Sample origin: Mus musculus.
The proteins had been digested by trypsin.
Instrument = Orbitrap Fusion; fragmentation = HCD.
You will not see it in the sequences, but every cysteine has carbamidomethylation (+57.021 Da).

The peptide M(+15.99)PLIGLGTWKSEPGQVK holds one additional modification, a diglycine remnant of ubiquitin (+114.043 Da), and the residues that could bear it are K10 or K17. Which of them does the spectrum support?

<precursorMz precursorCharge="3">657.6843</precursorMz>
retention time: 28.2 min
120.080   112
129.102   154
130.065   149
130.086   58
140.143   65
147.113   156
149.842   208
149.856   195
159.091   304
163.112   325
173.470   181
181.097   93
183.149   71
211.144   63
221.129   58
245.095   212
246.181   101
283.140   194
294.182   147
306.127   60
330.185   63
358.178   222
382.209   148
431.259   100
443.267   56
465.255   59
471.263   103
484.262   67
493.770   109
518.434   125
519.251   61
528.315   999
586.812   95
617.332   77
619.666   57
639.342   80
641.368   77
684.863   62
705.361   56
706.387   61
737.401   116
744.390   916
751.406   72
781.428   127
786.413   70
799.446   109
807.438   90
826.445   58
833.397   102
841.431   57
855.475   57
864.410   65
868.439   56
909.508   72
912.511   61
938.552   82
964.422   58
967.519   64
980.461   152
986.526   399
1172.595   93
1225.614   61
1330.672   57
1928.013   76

y1+ at 147.113, y5+ at 528.315 and y7+ at 744.390 will fit K10 but will not fit K17. The modification is located at K10, i.e. M(+15.99)PLIGLGTWK(+114.04)SEPGQVK.

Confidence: very strong
Annotated peaks:
mz,ion
147.113,y1+
246.181,y2+
431.259,y4+
528.315,y5+
744.390,y7+
986.526,y8+
493.770,y8++
1172.595,y9+
586.812,y9++
1330.672,y11+
807.438,y14++
912.511,y16++
245.095,b2+
358.178,b3+
471.263,b4+
641.368,b6+
799.446,b8+
129.102,y1-H2O+
130.086,y1-NH3+
639.342,y6-H2O+
855.475,y15-NH3++
181.097,b2-CH4SO+
294.182,b3-CH4SO+
781.428,b8-H2O+
967.519,b9-H2O+
330.185,a3+
443.267,a4+
183.149,internal PL-CO
211.144,internal PL
283.140,internal PGQ
382.209,internal PGQV
159.091,immonium W